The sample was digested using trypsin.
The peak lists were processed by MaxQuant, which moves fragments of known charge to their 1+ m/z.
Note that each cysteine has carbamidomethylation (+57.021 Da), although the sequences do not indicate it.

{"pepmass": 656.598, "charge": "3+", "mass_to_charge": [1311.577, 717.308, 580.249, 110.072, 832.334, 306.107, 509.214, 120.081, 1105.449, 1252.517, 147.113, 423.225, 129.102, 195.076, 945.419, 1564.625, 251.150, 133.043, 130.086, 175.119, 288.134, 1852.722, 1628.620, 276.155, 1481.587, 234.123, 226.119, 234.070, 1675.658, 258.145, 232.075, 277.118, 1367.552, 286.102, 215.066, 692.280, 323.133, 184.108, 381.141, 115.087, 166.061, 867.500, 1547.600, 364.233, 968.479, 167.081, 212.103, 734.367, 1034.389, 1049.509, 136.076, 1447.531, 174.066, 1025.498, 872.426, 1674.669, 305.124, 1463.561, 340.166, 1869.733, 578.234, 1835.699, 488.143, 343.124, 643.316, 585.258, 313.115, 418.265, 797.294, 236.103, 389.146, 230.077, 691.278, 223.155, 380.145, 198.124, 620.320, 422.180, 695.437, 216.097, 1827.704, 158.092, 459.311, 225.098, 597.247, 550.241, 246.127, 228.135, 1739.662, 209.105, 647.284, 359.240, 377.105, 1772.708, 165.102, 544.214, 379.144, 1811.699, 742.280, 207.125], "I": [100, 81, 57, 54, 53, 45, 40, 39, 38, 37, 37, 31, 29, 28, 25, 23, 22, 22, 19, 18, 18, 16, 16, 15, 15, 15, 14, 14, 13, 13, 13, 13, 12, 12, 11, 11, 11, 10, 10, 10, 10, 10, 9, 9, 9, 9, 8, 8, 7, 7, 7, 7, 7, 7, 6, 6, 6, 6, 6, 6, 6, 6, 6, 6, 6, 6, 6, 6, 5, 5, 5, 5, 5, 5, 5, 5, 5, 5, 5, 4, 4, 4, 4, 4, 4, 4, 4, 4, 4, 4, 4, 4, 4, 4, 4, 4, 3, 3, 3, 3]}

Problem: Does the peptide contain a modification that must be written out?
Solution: Yes - oxidation on M4.

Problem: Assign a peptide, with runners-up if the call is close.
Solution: NPQM[Oxidation]NDFCIDHASCSR
Confidence in the match: very high
Competing matches: nothing close

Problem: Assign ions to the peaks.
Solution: {"immonium H": 110.072, "immonium F": 120.081, "immonium C(cam)": 133.043, "y1-NH3": 158.092, "y1": 175.119, "a2": 184.108, "b2-NH3": 195.076, "internal-PQ-CO": 198.124, "internal-HA": 209.105, "b2": 212.103, "internal-PQ": 226.119, "internal-ND": 230.077, "b3-NH3": 323.133, "internal-CID": 389.146, "y3": 422.180, "y4": 509.214, "y5": 580.249, "y6": 717.308, "y7": 832.334, "y8": 945.419, "y9": 1105.449, "y10": 1252.517, "y11": 1367.552, "y12": 1481.587, "y13-CH4SO": 1564.625, "y13": 1628.620, "y14-NH3": 1739.662}

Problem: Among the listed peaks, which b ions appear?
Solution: b2.

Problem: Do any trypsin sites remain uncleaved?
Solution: Missed sites: 0.

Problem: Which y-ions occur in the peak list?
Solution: y1, y3, y4, y5, y6, y7, y8, y9, y10, y11, y12 and y13.